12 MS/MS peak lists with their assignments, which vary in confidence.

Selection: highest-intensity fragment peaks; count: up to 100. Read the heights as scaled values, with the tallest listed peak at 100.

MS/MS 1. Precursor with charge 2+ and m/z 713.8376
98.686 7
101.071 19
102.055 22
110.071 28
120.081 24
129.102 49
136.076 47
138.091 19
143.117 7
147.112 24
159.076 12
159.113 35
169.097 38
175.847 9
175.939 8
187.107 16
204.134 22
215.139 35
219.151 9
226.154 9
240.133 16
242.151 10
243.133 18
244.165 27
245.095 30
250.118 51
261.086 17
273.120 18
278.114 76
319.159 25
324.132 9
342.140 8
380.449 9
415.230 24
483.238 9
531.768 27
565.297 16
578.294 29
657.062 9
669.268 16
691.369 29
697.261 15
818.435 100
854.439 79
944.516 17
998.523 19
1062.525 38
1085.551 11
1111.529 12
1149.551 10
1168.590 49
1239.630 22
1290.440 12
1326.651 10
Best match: NYSPM[Oxidation]PGVFVN[Deamidated]GK, probability 98%
Bonds covered: 8 of 12 | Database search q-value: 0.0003 | Measured neutral mass: 1425.661 Da | Residues the ladder does not order: N1-Y2, P6-V8, F9-V10
Labelled peaks: {"y1": 147.112, "y2": 204.134, "y3": 319.159, "y5": 565.297, "y8": 818.435, "y9^2+": 483.238, "y10": 1062.525, "y10^2+": 531.768, "y11": 1149.551, "b2": 278.114, "y1-H2O": 129.102, "y2-NH3": 187.107, "y10-CH4SO": 998.523, "b2-NH3": 261.086, "a2": 250.118, "imm F": 120.081, "imm Y": 136.076}

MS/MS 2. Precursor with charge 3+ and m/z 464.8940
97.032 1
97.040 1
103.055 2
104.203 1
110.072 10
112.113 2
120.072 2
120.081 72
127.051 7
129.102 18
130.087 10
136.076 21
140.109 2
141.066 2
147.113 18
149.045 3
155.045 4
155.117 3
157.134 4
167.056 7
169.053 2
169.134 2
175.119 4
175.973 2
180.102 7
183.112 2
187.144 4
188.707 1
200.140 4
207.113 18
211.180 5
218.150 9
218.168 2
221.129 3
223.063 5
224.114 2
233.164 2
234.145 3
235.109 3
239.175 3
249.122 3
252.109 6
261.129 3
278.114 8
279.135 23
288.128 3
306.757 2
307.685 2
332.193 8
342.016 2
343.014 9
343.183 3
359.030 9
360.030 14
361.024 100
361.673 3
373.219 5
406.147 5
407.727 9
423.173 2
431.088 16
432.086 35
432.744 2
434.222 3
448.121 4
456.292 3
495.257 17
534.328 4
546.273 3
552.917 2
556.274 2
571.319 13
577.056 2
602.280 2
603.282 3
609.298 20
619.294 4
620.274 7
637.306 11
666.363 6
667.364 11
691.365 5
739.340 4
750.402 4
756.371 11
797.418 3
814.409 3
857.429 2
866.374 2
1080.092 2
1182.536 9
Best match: GNNHLTFNYNAK, probability 99%
Bonds covered: 7 of 11 | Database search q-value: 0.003 | Measured neutral mass: 1391.660 Da | Residues the ladder does not order: G1-H4, L5-T6
Labelled peaks: {"y1": 147.113, "y2": 218.150, "y3": 332.193, "y4": 495.257, "y5": 609.298, "y6": 756.371, "b4": 423.173, "b6": 637.306, "y1-H2O": 129.102, "y1-NH3": 130.087, "y2-H2O": 200.140, "y6-NH3": 739.340, "b2-NH3": 155.045, "b4-NH3": 406.147, "b6-H2O": 619.294, "b6-NH3": 620.274, "imm H": 110.072, "imm F": 120.081, "imm Y": 136.076}

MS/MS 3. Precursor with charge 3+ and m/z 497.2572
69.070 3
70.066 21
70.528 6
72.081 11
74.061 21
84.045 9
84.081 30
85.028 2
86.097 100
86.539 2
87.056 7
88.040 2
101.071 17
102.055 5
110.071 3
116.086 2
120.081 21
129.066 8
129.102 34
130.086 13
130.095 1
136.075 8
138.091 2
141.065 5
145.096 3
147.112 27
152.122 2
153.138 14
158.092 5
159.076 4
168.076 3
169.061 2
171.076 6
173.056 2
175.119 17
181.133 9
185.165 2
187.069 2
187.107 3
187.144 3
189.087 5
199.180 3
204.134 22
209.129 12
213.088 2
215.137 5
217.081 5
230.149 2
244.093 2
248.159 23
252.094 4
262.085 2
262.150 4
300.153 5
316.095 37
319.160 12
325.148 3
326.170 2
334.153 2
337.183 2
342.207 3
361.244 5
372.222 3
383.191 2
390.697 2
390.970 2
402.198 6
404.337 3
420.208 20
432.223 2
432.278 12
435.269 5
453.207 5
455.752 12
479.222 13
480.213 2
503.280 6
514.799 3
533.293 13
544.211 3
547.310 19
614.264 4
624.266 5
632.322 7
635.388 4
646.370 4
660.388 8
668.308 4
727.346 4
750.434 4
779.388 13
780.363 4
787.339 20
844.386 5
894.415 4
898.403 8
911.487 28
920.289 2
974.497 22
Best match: M[Oxidation]NEKPDLIITN[Deamidated]GK, probability 98%
Bonds covered: 7 of 12 | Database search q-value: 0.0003 | Measured neutral mass: 1488.750 Da | Residues the ladder does not order: M1-N2, E3-L7
Labelled peaks: {"y1": 147.112, "y1^2+": 74.061, "y2": 204.134, "y3": 319.160, "y4": 420.208, "y5": 533.293, "y6": 646.370, "b2": 262.085, "b7": 844.386, "y1-H2O": 129.102, "y1-NH3": 130.086, "y2-NH3": 187.107, "y4-H2O": 402.198, "int(PDL)": 326.170, "imm P": 70.066, "imm E-H2O": 84.045, "imm K-NH3": 84.081, "imm L/I": 86.097, "imm N": 87.056, "imm D": 88.040, "imm E": 102.055}

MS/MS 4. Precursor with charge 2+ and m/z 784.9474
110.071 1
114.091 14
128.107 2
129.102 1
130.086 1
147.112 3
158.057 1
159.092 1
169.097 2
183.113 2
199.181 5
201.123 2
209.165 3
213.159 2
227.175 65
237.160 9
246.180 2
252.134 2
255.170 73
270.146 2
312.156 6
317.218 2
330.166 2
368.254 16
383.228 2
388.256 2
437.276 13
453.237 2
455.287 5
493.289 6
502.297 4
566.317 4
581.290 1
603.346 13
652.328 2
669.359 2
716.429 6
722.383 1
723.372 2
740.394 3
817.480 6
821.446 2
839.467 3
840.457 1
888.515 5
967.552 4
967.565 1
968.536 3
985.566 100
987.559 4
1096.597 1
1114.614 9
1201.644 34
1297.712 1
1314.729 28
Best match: [Acetyl]-VILSEPATITNAAVK, probability 85%
Bonds covered: 13 of 14 | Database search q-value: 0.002 | Measured neutral mass: 1567.880 Da | Residues the ladder does not order: V1-I2
Labelled peaks: {"y1": 147.112, "y2": 246.180, "y3": 317.218, "y4": 388.256, "y5": 502.297, "y6": 603.346, "y7": 716.429, "y8": 817.480, "y9": 888.515, "y10": 985.566, "y10^2+": 493.289, "y11": 1114.614, "y12": 1201.644, "y13": 1314.729, "b2": 255.170, "b3": 368.254, "b4": 455.287, "y1-H2O": 129.102, "y1-NH3": 130.086, "y10-H2O": 967.552, "y10-NH3": 968.536, "y11-H2O": 1096.597, "y13-NH3": 1297.712, "b2-H2O": 237.160, "b4-H2O": 437.276, "b5-H2O": 566.317, "a1": 114.091, "a2": 227.175, "int(PA)": 169.097, "int(LS-H2O)": 183.113, "int(LS)": 201.123, "int(PAT-H2O)": 252.134, "int(PAT)": 270.146, "int(LSE-H2O)": 312.156, "int(LSE)": 330.166, "int(PATI)": 383.228}

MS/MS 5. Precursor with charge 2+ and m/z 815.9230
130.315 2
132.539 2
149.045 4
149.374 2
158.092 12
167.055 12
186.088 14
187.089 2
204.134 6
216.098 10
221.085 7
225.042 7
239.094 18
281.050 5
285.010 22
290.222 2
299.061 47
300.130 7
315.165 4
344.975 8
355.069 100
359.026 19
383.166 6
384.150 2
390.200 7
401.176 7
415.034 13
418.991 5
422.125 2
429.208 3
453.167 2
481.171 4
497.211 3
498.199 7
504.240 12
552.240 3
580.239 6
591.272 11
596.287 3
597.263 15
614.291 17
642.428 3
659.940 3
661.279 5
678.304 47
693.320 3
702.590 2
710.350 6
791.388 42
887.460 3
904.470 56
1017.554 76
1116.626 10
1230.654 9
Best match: NANTNVIILSSNGEK[Carbamidomethyl], probability 45%; or NANTNVIILSSNGE[Carbamidomethyl]K, probability 30%
Measured neutral mass: 1629.831 Da
Labelled peaks (best match): {"y1": 204.134, "y3": 390.200, "y4": 504.240, "y5": 591.272, "y6": 678.304, "y7": 791.388, "y8": 904.470, "y9": 1017.554, "y10": 1116.626, "y11": 1230.654, "b2": 186.088, "b3": 300.130, "b4": 401.176, "b6": 614.291, "y2-H2O": 315.165, "y6-NH3": 661.279, "b4-H2O": 383.166, "b4-NH3": 384.150, "b5-H2O": 497.211, "b5-NH3": 498.199, "b6-NH3": 597.263, "b7-NH3": 710.350, "a2": 158.092, "int(NT)": 216.098, "int(NTNV)": 429.208, "b2 M+1": 187.089}

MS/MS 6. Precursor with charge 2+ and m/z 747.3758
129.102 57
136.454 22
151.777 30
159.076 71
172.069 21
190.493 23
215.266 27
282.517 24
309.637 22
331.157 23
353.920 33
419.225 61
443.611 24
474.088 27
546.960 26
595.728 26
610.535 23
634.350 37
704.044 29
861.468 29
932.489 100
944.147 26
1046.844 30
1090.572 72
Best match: SASGTGTAN[Deamidated]LTIANSK, probability 55%
Measured neutral mass: 1492.737 Da
Labelled peaks: {"y4": 419.225, "y8": 861.468, "y11": 1090.572, "b2": 159.076, "y1-H2O": 129.102, "y3-NH3": 331.157}

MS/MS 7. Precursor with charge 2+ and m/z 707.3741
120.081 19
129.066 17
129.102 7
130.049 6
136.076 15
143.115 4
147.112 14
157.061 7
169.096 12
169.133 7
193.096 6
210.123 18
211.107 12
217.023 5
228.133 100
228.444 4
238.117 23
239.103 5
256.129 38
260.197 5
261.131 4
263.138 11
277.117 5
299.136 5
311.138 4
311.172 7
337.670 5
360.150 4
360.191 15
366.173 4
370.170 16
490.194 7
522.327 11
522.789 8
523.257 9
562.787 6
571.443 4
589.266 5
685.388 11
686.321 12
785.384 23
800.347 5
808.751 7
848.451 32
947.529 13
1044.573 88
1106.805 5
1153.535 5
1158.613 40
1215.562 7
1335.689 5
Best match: [Acetyl]-NVNPVYYYVIK, probability 65%
Measured neutral mass: 1412.734 Da
Labelled peaks: {"y1": 147.112, "y2": 260.197, "y4": 522.327, "y5": 685.388, "y6": 848.451, "y7": 947.529, "y8": 1044.573, "y8^2+": 522.789, "y9": 1158.613, "b1": 157.061, "b2": 256.129, "b3": 370.170, "y1-H2O": 129.102, "b2-H2O": 238.117, "b2-NH3": 239.103, "a1": 129.066, "a2": 228.133, "int(VY)": 263.138, "int(VNP)": 311.172, "int(PVY)": 360.191, "int(YYY)": 490.194, "int(PVYY)": 523.257, "int(VYYY)": 589.266, "int(PVYYY)": 686.321, "int(PVYYYV)": 785.384, "imm Y": 136.076}

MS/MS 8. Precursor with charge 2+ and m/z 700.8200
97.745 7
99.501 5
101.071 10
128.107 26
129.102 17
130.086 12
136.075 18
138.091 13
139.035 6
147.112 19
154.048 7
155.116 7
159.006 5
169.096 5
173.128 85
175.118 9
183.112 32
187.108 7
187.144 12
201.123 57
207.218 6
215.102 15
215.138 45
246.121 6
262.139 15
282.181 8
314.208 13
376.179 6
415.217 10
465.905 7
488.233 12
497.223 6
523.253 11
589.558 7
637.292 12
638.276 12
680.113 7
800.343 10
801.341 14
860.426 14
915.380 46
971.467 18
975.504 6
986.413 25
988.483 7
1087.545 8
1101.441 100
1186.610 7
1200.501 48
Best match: VTVDANYN[Deamidated]FNDK, probability 85%; or VTVDAN[Deamidated]YNFNDK, probability 10%
Bonds covered: 10 of 11 | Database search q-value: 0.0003 | Measured neutral mass: 1399.625 Da | Residues the ladder does not order: V1-T2
Labelled peaks (best match): {"y1": 147.112, "y2": 262.139, "y3": 376.179, "y4": 523.253, "y5": 638.276, "y6": 801.341, "y7": 915.380, "y8": 986.413, "y9": 1101.441, "y10": 1200.501, "b2": 201.123, "b4": 415.217, "y1-H2O": 129.102, "y1-NH3": 130.086, "b2-H2O": 183.112, "b3-H2O": 282.181, "a2": 173.128, "int(VD-CO)": 187.108, "int(VD)": 215.102, "imm Y": 136.075}

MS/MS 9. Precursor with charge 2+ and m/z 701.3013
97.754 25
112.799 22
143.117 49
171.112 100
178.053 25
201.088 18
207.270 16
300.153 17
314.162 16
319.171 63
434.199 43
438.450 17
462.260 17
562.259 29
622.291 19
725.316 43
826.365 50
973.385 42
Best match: VAEEM[Oxidation]TYQN[Deamidated]GSR, probability 99%
Bonds covered: 8 of 11 | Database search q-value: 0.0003 | Measured neutral mass: 1400.588 Da | Residues the ladder does not order: V1-A2, G10-R12
Labelled peaks: {"y3": 319.171, "y4": 434.199, "y5": 562.259, "y6": 725.316, "y7": 826.365, "y8": 973.385, "b2": 171.112, "b3": 300.153, "a2": 143.117, "int(AE)": 201.088}

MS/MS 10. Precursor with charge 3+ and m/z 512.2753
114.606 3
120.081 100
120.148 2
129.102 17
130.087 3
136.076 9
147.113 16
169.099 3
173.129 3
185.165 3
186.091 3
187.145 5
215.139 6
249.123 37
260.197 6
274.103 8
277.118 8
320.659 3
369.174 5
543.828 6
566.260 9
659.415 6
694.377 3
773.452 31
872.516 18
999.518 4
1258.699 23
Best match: FEGDTLVN[Deamidated]RIELK, probability 80%; or FEGDTLVNR[Deamidated]IELK, probability 5%
Measured neutral mass: 1533.804 Da
Labelled peaks (best match): {"y1": 147.113, "y2": 260.197, "y6": 773.452, "y7": 872.516, "y9^2+": 543.828, "y11": 1258.699, "y12^2+": 694.377, "b2": 277.118, "y1-H2O": 129.102, "y1-NH3": 130.087, "a2": 249.123, "int(TL-CO)": 187.145, "int(TL)": 215.139, "int(GDT)": 274.103, "imm F": 120.081}

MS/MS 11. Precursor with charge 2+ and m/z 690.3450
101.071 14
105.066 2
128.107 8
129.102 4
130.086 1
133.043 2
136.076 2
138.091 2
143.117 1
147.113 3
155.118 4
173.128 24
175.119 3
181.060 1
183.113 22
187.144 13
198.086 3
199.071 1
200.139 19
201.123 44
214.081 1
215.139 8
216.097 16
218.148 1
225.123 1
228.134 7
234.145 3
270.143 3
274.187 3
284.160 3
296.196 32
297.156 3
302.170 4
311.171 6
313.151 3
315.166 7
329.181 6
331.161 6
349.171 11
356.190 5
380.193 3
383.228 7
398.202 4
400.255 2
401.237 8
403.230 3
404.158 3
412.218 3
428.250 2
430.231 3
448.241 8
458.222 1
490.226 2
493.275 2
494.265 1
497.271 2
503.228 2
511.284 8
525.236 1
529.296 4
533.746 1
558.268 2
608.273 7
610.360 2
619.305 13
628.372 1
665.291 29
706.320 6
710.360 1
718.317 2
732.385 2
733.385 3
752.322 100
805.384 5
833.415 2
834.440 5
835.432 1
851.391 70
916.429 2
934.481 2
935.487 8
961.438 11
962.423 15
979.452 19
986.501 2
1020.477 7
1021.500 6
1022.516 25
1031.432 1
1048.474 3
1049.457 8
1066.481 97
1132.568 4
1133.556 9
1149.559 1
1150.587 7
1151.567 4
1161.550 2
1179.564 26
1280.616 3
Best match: VTISQVSGC[Carbamidomethyl]VS[Formyl]SK, probability 85%; or VTISQVSGC[Carbamidomethyl]VSS[Formyl]K, probability 5%
Bonds covered: 12 of 12 | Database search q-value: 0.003 | Measured neutral mass: 1378.675 Da | Residues the ladder does not order: none
Labelled peaks (best match): {"y1": 147.113, "y2": 234.145, "y3": 349.171, "y4": 448.241, "y5": 608.273, "y6": 665.291, "y7": 752.322, "y8": 851.391, "y9": 979.452, "y9^2+": 490.226, "y10": 1066.481, "y10^2+": 533.746, "y11": 1179.564, "y12": 1280.616, "b2": 201.123, "b4": 401.237, "b5": 529.296, "b6": 628.372, "y1-H2O": 129.102, "y1-NH3": 130.086, "y3-H2O": 331.161, "y4-H2O": 430.231, "y9-H2O": 961.438, "y9-NH3": 962.423, "y10-H2O": 1048.474, "y10-NH3": 1049.457, "y10-NH3^2+": 525.236, "y11-H2O": 1161.550, "b2-H2O": 183.113, "b3-H2O": 296.196, "b4-H2O": 383.228, "b5-H2O": 511.284, "b6-H2O": 610.360, "a2": 173.128, "int(TI-CO)": 187.144, "int(SQ-H2O)": 198.086, "int(QV-CO)": 200.139, "int(TI)": 215.139, "int(SQ)": 216.097, "int(QV)": 228.134, "int(TIS-H2O)": 284.160, "int(SQV-H2O)": 297.156, "int(TIS)": 302.170, "int(ISQ-H2O)": 311.171, "int(SQV)": 315.166, "int(ISQ)": 329.181, "int(VSGC[Carbamidomethyl])": 404.158, "int(ISQV)": 428.250, "imm Q": 101.071, "imm C(cam)": 133.043}

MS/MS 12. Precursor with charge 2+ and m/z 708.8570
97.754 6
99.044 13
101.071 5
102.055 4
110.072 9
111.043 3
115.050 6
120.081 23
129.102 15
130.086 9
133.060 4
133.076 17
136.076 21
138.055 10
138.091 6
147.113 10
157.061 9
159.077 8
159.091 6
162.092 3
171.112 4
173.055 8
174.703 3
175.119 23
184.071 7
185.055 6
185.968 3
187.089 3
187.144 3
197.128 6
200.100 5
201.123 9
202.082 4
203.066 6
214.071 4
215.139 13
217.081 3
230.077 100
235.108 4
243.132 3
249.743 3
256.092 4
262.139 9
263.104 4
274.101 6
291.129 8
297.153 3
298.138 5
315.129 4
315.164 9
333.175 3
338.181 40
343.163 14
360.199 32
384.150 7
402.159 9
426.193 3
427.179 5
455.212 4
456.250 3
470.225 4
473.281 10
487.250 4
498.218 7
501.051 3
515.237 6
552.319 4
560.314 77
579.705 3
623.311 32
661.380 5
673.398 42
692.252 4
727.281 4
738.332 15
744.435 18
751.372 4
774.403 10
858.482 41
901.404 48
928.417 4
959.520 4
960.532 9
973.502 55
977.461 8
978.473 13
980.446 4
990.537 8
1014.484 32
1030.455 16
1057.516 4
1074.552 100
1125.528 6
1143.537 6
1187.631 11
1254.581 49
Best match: NN[Deamidated]LTDNAISIGQR, probability 85%; or N[Deamidated]NLTDNAISIGQR, probability 15%
Bonds covered: 10 of 12 | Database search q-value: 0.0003 | Measured neutral mass: 1415.699 Da | Residues the ladder does not order: N1-N2, G11-Q12
Labelled peaks (best match): {"y1": 175.119, "y3": 360.199, "y4": 473.281, "y5": 560.314, "y6": 673.398, "y7": 744.435, "y8": 858.482, "y9": 973.502, "y9^2+": 487.250, "y10": 1074.552, "y11": 1187.631, "b2": 230.077, "b3": 343.163, "b10": 1057.516, "y4-NH3": 456.250, "b4-H2O": 426.193, "b4-NH3": 427.179, "b7-NH3": 727.281, "a2": 202.082, "a3": 315.164, "int(IG)": 171.112, "int(LT-CO)": 187.144, "int(LT-H2O)": 197.128, "int(IS)": 201.123, "int(LT)": 215.139, "int(TD)": 217.081, "int(TDNA)": 402.159, "imm Q": 101.071}

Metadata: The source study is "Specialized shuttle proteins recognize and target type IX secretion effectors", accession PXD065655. Sample from Flavobacterium johnsoniae. Peptides were produced with trypsin as the protease. The mass spectrometer was Q Exactive Plus. Note that fragments of known charge are reported as if singly charged.